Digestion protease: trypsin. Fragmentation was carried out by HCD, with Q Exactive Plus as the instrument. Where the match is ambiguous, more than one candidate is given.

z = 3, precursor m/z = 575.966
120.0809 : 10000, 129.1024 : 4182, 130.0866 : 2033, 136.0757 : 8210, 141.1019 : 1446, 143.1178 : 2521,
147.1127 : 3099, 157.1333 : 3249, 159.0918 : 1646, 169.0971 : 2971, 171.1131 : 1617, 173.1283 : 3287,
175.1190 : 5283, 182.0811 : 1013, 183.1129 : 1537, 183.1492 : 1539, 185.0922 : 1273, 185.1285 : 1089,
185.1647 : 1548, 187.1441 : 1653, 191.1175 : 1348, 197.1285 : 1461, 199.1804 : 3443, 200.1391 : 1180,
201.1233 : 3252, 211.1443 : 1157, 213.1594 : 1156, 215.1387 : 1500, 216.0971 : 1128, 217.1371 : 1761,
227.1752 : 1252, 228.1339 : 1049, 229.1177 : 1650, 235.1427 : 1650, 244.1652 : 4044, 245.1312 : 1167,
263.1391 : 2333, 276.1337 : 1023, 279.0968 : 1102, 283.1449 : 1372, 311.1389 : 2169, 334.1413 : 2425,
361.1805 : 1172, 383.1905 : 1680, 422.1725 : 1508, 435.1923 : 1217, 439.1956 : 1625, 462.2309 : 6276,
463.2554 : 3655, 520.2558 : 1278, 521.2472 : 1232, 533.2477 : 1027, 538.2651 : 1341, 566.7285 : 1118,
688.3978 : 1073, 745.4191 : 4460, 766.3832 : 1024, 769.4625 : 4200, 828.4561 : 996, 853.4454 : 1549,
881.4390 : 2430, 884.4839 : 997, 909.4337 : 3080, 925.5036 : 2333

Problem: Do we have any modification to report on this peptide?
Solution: No, there is none to report.

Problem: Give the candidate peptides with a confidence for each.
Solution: QFYVIDSQGLLTADR - very strong, 99%

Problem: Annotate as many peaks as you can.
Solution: [(120.0809, "F immonium"), (136.0757, "Y immonium"), (462.2309, "y4"), (175.1190, "y1"), (745.4191, "y7"), (439.1956, "b3"), (422.1725, "b3-17"), (538.2651, "b4"), (520.2558, "b4-18"), (361.1805, "y3"), (688.3978, "y6"), (766.3832, "b6"), (276.1337, "b2")]

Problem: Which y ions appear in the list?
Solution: y1, y3, y4, y6 and y7.

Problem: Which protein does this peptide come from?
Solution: Malate dehydrogenase (GL50803_0014285, A8BE38, Giardia intestinalis), residues 325 to 339.

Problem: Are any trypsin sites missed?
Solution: Missed sites: 0.